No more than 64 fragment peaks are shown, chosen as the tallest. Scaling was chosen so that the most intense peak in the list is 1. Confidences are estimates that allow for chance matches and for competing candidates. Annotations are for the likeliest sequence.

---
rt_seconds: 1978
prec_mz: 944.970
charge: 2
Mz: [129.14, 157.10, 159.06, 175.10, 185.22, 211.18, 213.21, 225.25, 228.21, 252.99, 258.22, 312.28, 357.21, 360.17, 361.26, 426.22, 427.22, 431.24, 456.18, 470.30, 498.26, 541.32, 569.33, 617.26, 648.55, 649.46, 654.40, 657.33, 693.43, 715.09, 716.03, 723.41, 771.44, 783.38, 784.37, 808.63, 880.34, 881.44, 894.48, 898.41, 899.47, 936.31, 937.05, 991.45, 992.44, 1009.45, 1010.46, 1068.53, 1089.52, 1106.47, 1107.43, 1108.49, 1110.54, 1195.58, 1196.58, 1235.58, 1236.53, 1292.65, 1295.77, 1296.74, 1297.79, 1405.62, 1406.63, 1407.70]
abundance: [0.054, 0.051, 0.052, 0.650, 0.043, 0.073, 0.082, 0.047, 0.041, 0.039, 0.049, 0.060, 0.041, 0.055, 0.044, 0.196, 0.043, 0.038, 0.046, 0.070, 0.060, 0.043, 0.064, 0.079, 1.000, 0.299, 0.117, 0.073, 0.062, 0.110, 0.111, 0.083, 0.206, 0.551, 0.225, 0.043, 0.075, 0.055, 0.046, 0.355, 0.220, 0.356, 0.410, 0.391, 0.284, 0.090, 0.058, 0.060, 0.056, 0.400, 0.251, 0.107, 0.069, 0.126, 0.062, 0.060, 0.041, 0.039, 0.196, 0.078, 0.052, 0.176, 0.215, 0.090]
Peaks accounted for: 175.10 [y1]; 654.40 [y6]; 783.38 [y7]; 898.41 [y8]; 1110.54 [y10]; 991.45 [b8]; 1106.47 [b9]; 1235.58 [b10]; 1292.65 [b11]; 157.10 [y1-18]; 880.34 [y8-18]; 252.99 [b2-17]; 1089.52 [b9-17]; 129.14 [a1]; 936.31 [precursor-18^2]; 784.37 [y7 isotope]; 899.47 [y8 isotope]; 992.44 [b8 isotope]; 1107.43 [b9 isotope]; 1236.53 [b10 isotope]
Interpretation: RIQYAFPDN[Deamidated]EGHVSVR, 0.99
Elemental formula: C83H125N25O26 | Theoretical neutral mass: 1887.9228 Da | Share of listed intensity explained: 46% | Backbone bonds with an ion: 6 of 15 | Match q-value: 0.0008

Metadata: The protein sample was treated with trypsin for digestion. Instrument = Orbitrap Fusion; fragmentation = HCD. Expect fragment mass errors of up to 0.5 m/z.